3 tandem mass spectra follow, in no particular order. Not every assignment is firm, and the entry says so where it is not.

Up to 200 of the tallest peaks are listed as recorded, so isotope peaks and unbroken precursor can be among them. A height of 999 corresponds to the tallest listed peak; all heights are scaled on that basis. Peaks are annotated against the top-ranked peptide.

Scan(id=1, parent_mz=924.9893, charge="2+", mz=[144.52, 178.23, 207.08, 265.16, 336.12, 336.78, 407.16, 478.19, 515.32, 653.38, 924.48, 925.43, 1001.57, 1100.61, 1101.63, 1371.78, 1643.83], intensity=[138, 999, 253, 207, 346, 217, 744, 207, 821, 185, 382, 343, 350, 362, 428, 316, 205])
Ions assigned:
515.32  y5
1001.57  y10
1100.61  y11 +V
1371.78  y14 +GTL
207.08  b1 +(+43.01)-Y
336.12  b2 +E
407.16  b3 +A
478.19  b4 +A
Proposed peptide: (+43.01)-YEAAGTLVTLSNAPASIK - weak

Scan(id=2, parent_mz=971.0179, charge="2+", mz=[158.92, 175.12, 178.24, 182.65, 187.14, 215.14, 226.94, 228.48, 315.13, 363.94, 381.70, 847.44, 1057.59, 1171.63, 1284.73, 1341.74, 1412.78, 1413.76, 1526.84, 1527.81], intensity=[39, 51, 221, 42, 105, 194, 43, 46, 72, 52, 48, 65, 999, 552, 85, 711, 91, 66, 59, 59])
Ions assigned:
175.12  y1 +R
847.44  y7
1057.59  y9 +PI
1171.63  y10 +N
1284.73  y11 +L
1341.74  y12 +G
1412.78  y13 +A
1526.84  y14 +N
215.14  b2 +TL
187.14  a2
315.13  AEN internal
Proposed peptide: TLAENAGLNPIETVTELR - very strong
Molecular formula: C83H141N23O30
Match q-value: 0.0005
Cleavage: one end was not made by the enzyme
Residues the ladder does not order: T1-L2, A3-E4, P10-I11, E12-L17

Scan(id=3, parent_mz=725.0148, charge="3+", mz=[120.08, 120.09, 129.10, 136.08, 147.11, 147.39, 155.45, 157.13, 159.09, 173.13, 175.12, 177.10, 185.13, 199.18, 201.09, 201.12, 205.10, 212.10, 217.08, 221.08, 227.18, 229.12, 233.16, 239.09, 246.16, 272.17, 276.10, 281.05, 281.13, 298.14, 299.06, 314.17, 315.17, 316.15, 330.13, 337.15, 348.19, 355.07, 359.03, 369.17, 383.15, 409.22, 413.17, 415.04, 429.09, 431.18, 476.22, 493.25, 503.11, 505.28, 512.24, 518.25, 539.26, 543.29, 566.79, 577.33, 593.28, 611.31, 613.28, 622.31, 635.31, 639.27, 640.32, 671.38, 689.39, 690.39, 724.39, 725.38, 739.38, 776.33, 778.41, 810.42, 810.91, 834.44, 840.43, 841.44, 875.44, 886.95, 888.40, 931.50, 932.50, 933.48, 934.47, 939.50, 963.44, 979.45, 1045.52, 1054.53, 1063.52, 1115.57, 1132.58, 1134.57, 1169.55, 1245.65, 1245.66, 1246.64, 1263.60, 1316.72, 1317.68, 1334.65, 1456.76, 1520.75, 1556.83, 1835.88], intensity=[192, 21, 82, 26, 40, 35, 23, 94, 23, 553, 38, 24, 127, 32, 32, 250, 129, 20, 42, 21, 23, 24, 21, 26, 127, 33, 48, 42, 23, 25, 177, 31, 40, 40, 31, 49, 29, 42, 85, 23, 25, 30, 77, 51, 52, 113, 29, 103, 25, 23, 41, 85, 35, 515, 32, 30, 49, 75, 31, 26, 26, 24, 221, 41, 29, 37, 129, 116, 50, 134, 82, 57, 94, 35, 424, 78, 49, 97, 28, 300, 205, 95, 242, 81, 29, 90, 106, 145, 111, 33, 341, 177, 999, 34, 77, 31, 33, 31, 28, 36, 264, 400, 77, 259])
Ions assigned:
175.12  y1 +R
246.16  y2 +A
543.29  y5 +PAE
671.38  y6 +K
834.44  y7 +Y
931.50  y8 +P
1045.52  y9 +N
1132.58  y10 +S
566.79  y10^2+
1245.66  y11 +L
1520.75  y14 +GM(+15.99)A
810.42  y15^2+ +V
1835.88  y17 +SE
205.10  b2 +FG
963.44  b18^2+
409.22  y7-NH3^2+
1115.57  y10-NH3
1456.76  y14-CH4SO
778.41  y15-CH4SO^2+
177.10  a2
276.10  GMS internal
298.14  PAE internal
316.15  SEV internal
120.08  imm(F)
136.08  imm(Y)
Proposed peptide: FGMSEVGM(+15.99)ALSNPYKPAEAR via the M+2 peak - very strong
Molecular formula: C94H147N25O30S2
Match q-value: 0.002
Source protein: Acyl-CoA synthetase family member 3, mitochondrial (LOC113494291, A0A7E5VJJ2)
Residues the ladder does not order: F1-G2, S4-E5, G7-A9, P16-E18

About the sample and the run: Species in the dataset: Spodoptera frugiperda and Trichoplusia ni. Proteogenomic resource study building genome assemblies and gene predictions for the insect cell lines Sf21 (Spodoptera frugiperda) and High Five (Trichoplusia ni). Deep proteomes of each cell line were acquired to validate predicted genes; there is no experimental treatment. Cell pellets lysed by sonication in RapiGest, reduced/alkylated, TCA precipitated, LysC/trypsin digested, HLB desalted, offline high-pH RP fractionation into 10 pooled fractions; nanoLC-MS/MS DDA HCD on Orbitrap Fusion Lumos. Enzyme: trypsin. Fragment peaks have been charge-reduced to 1+ wherever their charge could be determined.